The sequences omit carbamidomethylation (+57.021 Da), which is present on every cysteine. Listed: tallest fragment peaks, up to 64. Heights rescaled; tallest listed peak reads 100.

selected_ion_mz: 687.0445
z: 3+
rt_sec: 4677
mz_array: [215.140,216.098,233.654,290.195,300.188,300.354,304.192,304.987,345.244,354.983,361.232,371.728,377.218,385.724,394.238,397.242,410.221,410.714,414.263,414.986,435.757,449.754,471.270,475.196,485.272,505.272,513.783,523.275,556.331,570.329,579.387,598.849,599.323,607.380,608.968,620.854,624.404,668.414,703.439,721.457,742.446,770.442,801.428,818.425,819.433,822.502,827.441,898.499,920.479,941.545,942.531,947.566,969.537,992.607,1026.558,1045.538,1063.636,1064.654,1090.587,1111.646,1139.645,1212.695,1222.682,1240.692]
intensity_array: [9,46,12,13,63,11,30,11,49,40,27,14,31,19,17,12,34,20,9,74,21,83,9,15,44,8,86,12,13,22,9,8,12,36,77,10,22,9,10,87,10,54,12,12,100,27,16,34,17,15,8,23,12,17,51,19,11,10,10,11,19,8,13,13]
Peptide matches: {"R[+6.0201]HPPLYQAGLTPPLS[+79.9663]PPK[+4.0251]": "99%"}
Molecular formula: C86[13C]6H142[2H]4N25O26P | Calculated monoisotopic mass: 2058.1061 Da | Precursor mass error: +2.7 ppm | Matched intensity: 67% | Backbone bonds with an ion: 10 of 17 | Protein match: Proline-rich protein 12 (PRR12, Q9ULL5) | Taxon: Homo sapiens | Neutral mass: 2058.112 Da | Order not shown by the fragments: R1-H2, P4-L5, P12-S15, P16-K18
Ions assigned:
215.140: int. LT
300.188: b_2
304.192: b_5++
345.244: y_3
361.232: y_7-H3PO4++
385.724: b_6++
397.242: b_3
410.221: y_7++
414.263: y_4-H3PO4
449.754: b_7++
475.196: int. PPLS[+79.9663]
485.272: b_8++
505.272: b_9-NH3++
513.783: b_9++
570.329: b_10++
579.387: a_5
599.323: int. PPLYQ
607.380: b_5
620.854: b_11++
624.404: y_6-H3PO4
721.457: y_7-H3PO4
742.446: a_6
770.442: b_6
801.428: y_7-H2O
819.433: y_7
822.502: y_8-H3PO4
898.499: b_7
920.479: y_8
941.545: a_8
969.537: b_8
992.607: y_10-H3PO4
1026.558: b_9
1090.587: y_10
1111.646: a_10
1139.645: b_10
1212.695: a_11
1222.682: b_11-H2O
1240.692: b_11

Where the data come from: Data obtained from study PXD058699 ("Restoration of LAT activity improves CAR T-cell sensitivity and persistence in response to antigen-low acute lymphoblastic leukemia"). Organism: Homo sapiens. Recorded for this sample: strain: Jurkat (CD22BBz CAR clone) co-incubated with NALM6; material: cells; time: 15 min co-incubation; extract: phosphopeptides (TiO2 and Fe-NTA enrichment); fraction: high pH fraction 6. Protein cleavage by trypsin. Recorded with HCD fragmentation (instrument: Q Exactive HF-X).